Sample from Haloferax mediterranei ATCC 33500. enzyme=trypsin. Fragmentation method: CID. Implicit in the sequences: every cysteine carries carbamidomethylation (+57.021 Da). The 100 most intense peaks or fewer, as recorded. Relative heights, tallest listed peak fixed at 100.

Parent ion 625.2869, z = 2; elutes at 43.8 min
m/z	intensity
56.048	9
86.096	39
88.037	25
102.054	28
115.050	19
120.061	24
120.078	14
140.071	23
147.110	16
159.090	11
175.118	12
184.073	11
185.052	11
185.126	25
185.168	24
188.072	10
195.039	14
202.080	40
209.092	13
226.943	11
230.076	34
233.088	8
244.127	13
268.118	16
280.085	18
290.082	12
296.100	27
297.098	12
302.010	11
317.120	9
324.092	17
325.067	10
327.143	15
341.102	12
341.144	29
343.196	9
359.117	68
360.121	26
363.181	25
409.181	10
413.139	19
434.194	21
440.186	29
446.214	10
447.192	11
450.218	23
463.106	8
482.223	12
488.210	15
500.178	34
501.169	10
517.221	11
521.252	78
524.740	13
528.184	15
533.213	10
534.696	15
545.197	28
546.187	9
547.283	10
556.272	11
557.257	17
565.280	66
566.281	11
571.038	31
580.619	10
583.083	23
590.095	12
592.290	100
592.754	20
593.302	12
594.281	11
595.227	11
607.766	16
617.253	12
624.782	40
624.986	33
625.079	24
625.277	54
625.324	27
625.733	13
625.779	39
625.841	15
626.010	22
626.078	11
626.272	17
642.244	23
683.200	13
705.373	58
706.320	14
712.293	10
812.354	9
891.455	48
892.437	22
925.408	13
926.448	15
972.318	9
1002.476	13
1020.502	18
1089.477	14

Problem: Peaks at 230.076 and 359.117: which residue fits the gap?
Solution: The residue matching the gap of 129.041 is glutamate (E), residue mass 129.043.

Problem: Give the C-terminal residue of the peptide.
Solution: Lysine, symbol K.

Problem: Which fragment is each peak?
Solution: 86.096: immonium L/I | 102.054: immonium E | 147.110: y1 | 159.090: immonium W | 202.080: a2 | 230.076: b2 | 244.127: y2-18 | 341.102: b3-18 | 343.196: internal LAAS | 359.117: b3 | 360.121: b3+i | 363.181: y3 | 450.218: y4 | 521.252: y5 | 545.197: b4 | 592.290: y6 | 705.373: y7 | 712.293: b6-17 | 891.455: y8 | 1002.476: y9-18 | 1020.502: y9

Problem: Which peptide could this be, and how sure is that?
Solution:
  DNEWLAASTDK	99%

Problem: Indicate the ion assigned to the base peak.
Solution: Ion: y6. m/z: 592.290. Corresponds to the last 6 residues (AASTDK), charge 1+.